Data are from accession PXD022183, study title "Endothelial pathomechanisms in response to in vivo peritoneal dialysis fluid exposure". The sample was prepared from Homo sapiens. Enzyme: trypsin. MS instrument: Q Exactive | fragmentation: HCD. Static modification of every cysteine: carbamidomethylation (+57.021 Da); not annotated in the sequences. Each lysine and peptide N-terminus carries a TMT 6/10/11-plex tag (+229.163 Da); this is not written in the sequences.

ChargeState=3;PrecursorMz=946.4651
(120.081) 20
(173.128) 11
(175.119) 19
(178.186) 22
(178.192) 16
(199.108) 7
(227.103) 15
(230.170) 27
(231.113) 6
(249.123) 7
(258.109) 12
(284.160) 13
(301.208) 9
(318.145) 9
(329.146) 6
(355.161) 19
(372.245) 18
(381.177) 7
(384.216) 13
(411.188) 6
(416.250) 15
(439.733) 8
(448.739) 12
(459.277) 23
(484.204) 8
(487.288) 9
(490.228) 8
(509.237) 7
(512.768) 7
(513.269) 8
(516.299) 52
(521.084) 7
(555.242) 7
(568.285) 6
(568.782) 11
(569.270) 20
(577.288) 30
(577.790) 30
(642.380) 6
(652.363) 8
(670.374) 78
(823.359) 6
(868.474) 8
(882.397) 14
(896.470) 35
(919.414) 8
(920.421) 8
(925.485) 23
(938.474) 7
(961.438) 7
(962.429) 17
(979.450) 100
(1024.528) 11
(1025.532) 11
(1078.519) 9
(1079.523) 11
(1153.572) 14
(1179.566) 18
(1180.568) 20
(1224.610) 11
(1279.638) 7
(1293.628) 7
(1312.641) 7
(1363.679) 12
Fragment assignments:
120.081  Imm-F
175.119  y1
199.108  int(PE-28)
227.103  int(PE)
230.170  tag ion
231.113  int(FT-18)
249.123  int(FT)
258.109  int(EQ)
301.208  b1
329.146  int(QEA)
355.161  int(PEQ)
372.245  b2
381.177  int(PGPE)
411.188  int(PPSE)
459.277  b3
484.204  int(PEQE)
490.228  y9^2+
509.237  int(PGPEQ)
516.299  b4
555.242  int(PEQEA)
569.270  y5
642.380  a6
652.363  b6-18
670.374  b6
868.474  a8
882.397  y8
896.470  b8
961.438  y9-18
962.429  y9-17
979.450  y9
1024.528  b9
1025.532  b9 isotope
1078.519  y10
1079.523  y10 isotope
1153.572  b10
1179.566  y11
1180.568  y11 isotope
1224.610  b11
1293.628  b12-18
Likeliest peptide: AASGPGPEQEASFTVTVPPSEGSSYR
Confidence: 0.99
Monoisotopic mass: 2836.3718 Da | Error: +0.6 ppm | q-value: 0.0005 | Protein's organism: Homo sapiens